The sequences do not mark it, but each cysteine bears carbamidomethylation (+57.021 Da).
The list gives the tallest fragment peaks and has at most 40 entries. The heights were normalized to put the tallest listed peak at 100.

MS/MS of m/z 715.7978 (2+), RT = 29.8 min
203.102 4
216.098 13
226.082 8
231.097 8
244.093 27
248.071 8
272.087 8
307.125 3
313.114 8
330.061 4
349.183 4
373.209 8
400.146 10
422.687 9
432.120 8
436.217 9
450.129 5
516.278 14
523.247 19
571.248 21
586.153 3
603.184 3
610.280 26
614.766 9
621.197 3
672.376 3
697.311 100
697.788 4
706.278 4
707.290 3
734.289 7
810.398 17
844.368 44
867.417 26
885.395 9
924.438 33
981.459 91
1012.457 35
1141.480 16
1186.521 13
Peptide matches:
  N(deam)SSCGGGISSSSSSR: confident
Modifications: deamidation on N1
Elemental formula: C51H87N19O27S
Precursor error: +5.0 ppm
Matched intensity: 63%
From protein: Oxysterol-binding protein-related protein 11 (OSBPL11, Q9BXB4)
Position in protein: 31-45
Peak annotations: 248.071: internal SC, 272.087: b3-H2O, 349.183: y3, 432.120: b4-H2O, 436.217: y4, 450.129: b4, 523.247: y5, 571.248: y12++, 603.184: b7-H2O, 610.280: y6, 614.766: y13++, 621.197: b7, 697.311: y7, 810.398: y8, 867.417: y9, 924.438: y10, 981.459: y11, 1141.480: y12

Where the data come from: Taxonomy: Homo sapiens. Conditions of this sample: run type: fraction series; material: cell lysate tryptic digest; method: 2D SCX-RP UHPLC-MS/MS, short gradients; fraction: SCX flow-through. enzyme=trypsin. The experiment used HCD for fragmentation.